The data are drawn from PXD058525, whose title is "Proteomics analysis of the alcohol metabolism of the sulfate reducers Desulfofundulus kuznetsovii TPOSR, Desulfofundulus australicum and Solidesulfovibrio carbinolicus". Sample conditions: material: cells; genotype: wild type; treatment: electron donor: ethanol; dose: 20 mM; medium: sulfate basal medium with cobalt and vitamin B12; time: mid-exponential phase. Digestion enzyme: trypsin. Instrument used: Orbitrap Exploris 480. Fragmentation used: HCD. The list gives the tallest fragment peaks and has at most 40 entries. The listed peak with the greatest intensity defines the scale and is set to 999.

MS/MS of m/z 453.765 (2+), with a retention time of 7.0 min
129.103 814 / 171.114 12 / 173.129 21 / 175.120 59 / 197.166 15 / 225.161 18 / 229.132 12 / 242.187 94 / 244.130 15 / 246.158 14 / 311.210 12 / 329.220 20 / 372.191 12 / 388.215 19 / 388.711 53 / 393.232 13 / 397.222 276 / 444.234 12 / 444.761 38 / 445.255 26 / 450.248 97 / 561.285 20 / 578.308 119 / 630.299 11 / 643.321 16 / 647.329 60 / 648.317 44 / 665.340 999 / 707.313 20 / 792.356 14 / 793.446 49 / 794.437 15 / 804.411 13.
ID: LKSQGFAR
Conf.: 99%
Modifications: none; Calculated monoisotopic mass: 905.5083 Da; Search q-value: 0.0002; Observed mass: 905.515 Da; Residues whose order the peaks leave open: G5-F6
Identified fragments: 175.120 y1; 246.158 y2; 450.248 y4; 578.308 y5; 665.340 y6; 397.222 y7++; 242.187 b2; 329.220 b3; 229.132 y2-NH3; 561.285 y5-NH3; 647.329 y6-H2O; 648.317 y6-NH3; 388.215 y7-H2O++; 388.711 y7-NH3++; 225.161 b2-NH3; 311.210 b3-H2O; 444.761 precursor-H2O++; 445.255 precursor-NH3++